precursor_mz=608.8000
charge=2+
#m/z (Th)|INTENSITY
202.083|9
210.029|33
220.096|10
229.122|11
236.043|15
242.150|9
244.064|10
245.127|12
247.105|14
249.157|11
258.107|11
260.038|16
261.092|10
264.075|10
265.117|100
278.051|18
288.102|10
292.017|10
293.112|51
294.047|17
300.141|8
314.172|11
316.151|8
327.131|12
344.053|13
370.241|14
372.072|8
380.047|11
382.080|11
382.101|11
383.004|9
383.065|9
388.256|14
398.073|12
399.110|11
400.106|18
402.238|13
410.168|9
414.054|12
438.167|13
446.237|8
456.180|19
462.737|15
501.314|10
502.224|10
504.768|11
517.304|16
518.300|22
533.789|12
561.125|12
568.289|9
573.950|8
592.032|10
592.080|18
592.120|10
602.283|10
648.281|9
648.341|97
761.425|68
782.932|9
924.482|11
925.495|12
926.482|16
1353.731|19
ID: EYYLMEQLK (confident)
Formula: C56H85N11O17S | Theoretical neutral mass: 1215.5846 Da | Precursor error: +0.7 ppm | Bonds covered: 5 of 8 | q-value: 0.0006 | Order not shown by the fragments: E1-Y2, Q7-K9
Peak labels: 388.256 [y3], 517.304 [y4], 648.341 [y5], 761.425 [y6], 924.482 [y7], 293.112 [b2], 456.180 [b3], 438.167 [b3-H2O], 265.117 [a2]

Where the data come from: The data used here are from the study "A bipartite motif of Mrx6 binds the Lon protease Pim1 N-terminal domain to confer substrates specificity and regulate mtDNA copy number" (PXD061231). Source species: Saccharomyces cerevisiae. Digestion: trypsin. What were the spectra measured on? impact II. These are deconvoluted peaks, so an ion of higher charge, the precursor included, can appear at its 1+ m/z.